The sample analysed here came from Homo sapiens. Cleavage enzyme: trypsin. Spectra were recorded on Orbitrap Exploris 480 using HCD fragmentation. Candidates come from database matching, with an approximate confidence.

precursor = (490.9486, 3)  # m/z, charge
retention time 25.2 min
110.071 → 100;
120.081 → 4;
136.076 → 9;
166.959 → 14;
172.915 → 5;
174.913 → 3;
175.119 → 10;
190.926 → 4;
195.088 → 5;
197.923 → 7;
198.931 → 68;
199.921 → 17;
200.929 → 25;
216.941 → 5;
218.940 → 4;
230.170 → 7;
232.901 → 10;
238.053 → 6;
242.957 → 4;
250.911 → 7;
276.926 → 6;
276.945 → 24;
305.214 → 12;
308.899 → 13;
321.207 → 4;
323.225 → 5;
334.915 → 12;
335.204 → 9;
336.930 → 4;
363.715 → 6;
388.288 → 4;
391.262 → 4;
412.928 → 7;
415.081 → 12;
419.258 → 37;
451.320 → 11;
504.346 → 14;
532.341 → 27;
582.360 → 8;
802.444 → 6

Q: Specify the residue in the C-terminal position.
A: It is lysine (K).

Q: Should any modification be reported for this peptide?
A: Yes - a TMTpro tag on the N-terminus and a TMTpro tag on K7.

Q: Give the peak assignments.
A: [(451.320, "y1"), (582.360, "y2"), (802.444, "y4"), (419.258, "b1"), (532.341, "b2"), (335.204, "b3^2"), (363.715, "b4^2"), (391.262, "a1"), (504.346, "a2"), (195.088, "HG internal"), (110.071, "imm H"), (136.076, "imm Y"), (305.214, "whole tag")]

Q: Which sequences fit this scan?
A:
  (tmtpro)-NIHGYMK(tmtpro) - confident, 99%

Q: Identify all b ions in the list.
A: b1, b2, b3 and b4.